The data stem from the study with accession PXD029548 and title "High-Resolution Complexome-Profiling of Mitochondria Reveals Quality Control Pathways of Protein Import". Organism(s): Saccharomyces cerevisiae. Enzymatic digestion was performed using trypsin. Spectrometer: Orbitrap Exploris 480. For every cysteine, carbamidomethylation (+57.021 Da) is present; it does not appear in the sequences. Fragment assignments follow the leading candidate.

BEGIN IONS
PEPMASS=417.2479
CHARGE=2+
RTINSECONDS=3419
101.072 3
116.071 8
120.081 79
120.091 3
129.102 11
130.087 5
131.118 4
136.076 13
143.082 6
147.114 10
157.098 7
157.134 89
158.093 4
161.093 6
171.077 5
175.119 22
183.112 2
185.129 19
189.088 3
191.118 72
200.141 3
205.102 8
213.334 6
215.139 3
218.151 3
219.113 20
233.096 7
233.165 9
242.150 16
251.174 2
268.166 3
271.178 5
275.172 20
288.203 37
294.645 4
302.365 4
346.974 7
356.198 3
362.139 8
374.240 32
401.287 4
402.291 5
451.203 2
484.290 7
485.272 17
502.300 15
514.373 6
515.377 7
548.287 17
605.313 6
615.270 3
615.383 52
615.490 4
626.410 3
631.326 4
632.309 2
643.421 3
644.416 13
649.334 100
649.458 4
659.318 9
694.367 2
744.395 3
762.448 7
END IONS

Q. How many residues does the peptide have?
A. Peptide length = 8 residues.

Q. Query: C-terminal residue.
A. Lysine (K)

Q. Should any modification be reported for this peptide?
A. No reportable modification.

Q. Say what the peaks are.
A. 101.072 is imm. Q; 120.081 is imm. F; 129.102 is y1-H2O; 130.087 is y1-NH3; 147.114 is y1; 191.118 is a2; 200.141 is y2-H2O; 218.151 is y2; 219.113 is b2; 275.172 is y3; 374.240 is y4; 485.272 is y5-NH3; 502.300 is y5; 615.383 is y6; 762.448 is y7

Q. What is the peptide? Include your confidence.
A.
  AFLQVGAK 99%